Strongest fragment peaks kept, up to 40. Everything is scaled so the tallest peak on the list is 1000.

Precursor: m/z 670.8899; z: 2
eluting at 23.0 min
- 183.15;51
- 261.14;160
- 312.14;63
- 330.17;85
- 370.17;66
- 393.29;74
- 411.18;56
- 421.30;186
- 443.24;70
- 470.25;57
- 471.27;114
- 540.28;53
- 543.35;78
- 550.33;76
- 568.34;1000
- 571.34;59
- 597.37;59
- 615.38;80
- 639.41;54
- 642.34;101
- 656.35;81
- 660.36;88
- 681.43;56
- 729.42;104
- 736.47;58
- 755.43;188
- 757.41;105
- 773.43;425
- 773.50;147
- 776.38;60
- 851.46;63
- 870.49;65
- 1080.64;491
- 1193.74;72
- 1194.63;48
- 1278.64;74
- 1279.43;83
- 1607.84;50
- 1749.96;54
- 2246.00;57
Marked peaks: {"y2": 261.14, "y4": 471.27, "y5": 568.34, "y6": 681.43, "b6": 660.36, "b7": 773.43, "b8": 870.49, "b10": 1080.64, "b11": 1193.74, "b11^2": 597.37, "y5-H2O": 550.33, "b6-H2O": 642.34, "b7-H2O": 755.43}
Best hit: TTKTEVIPPLIE
Estimated confidence: 0.90
Close rivals: none found
Molecular formula: C61H105N13O20; Calculated mass: 1339.7599 Da; Precursor error: +4.0 ppm; Intensity explained: 59%; Taxon: Homo sapiens; Residues the ladder does not order: T1-V6, P9-L10

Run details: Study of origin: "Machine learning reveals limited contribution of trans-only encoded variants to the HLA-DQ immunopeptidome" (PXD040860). Sample organism: Homo sapiens. Conditions of this sample: run type: fraction series; strain: IHW09093; material: HLA-homozygous B lymphoblastoid cells; medium: RPMI with 15% fetal bovine serum and sodium pyruvate; extract: HLA-DQ-bound peptides (SPVL3 antibody affinity eluate); fraction: RP-HPLC fraction 22. The experiment did not involve protease digestion of the sample. Acquired on TripleTOF 5600.